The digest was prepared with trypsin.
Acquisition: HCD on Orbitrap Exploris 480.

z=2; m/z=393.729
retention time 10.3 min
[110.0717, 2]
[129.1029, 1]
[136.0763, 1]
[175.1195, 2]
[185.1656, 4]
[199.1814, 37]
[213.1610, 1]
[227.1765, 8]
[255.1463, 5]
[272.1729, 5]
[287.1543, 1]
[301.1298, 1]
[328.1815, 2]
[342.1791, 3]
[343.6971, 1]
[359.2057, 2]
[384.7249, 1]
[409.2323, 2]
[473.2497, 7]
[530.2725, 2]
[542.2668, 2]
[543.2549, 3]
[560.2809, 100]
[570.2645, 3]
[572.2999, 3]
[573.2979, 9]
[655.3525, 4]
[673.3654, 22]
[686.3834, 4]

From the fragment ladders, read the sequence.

Precursor neutral mass is 785.443 Da (m/z 393.729, charge state 2+).

y ladder from the C-terminus, baseline water + proton = 19.018:
y1 175.1195: +156.1017 = R
y2 272.1729: +97.0534 = P
y3 359.2057: +87.0328 = S
y4 473.2497: +114.0440 = N
y5 560.2809: +87.0312 = S
y6 673.3654: +113.0845 = L/I
From the final y ion to the full peptide (MH+): 113.09 = L/I

Match = LLSNSPR, mass (calc.) = 785.440 Da. The masses do not tell L from I, so that choice is not read from the ladders.

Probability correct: 99%
Labelled peaks:
* 560.2809 = y5
* 199.1814 = a2
* 673.3654 = y6
* 227.1765 = b2
* 473.2497 = y4
* 272.1729 = y2
* 255.1463 = y2-NH3
* 655.3525 = y6-H2O
* 543.2549 = y5-NH3
* 342.1791 = y3-NH3
* 359.2057 = y3
* 542.2668 = y5-H2O
* 328.1815 = y6-H2O^2+
* 175.1195 = y1
* 384.7249 = parent-H2O^2+